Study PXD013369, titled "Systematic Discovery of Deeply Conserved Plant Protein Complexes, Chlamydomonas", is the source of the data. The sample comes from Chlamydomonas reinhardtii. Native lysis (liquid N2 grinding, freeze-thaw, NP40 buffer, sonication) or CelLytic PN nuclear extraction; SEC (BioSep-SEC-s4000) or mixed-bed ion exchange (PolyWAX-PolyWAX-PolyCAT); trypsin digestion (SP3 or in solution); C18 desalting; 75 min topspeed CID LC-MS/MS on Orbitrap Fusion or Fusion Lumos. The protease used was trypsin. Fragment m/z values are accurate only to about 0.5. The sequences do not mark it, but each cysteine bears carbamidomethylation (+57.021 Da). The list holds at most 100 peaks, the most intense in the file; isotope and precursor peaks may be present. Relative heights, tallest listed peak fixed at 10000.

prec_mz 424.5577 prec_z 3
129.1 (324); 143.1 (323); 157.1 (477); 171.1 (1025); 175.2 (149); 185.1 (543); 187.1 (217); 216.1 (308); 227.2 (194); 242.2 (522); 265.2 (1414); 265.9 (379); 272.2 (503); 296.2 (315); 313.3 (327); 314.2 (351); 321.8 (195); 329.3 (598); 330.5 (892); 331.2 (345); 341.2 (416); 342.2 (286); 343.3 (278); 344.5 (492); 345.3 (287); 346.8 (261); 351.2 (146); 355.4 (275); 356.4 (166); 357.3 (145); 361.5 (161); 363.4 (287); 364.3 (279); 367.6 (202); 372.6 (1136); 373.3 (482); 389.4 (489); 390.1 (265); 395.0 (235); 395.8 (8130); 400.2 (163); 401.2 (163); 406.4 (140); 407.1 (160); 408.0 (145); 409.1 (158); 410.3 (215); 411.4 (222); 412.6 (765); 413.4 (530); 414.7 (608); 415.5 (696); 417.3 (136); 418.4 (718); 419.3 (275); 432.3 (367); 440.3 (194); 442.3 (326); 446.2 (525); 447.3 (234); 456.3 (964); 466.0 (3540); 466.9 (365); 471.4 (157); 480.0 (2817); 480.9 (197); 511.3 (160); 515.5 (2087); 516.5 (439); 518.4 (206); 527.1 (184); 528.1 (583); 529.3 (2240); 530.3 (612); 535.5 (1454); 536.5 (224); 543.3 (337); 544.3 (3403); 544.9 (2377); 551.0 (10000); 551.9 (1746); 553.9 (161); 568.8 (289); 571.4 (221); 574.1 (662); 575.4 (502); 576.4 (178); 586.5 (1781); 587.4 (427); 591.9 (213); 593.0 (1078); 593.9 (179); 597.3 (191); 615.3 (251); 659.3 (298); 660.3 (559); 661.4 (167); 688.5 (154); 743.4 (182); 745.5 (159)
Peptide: SPEDVSKPSGLR, 99%
Modified residues: none
Error: -0.4 ppm
Bonds covered: 7 of 11
From protein: Dynamin-related GTPase (CHLRE_02g079550v5, A0A2K3E0G2)
Location: 353-364
Species: Chlamydomonas reinhardtii
Neutral mass: 1270.651 Da
Assigned peaks: b2 at 185.1, y5²⁺ at 265.2, b3 at 314.2, y3 at 345.3, y7²⁺ or b7²⁺ at 372.6, y11³⁺ at 395.8, y4 at 432.3, y9²⁺ at 480.0, y5 at 529.3, y5 iso1 at 530.3, y10-H2O²⁺ at 535.5, y10²⁺ at 544.3, y11²⁺ at 593.0, b6 at 615.3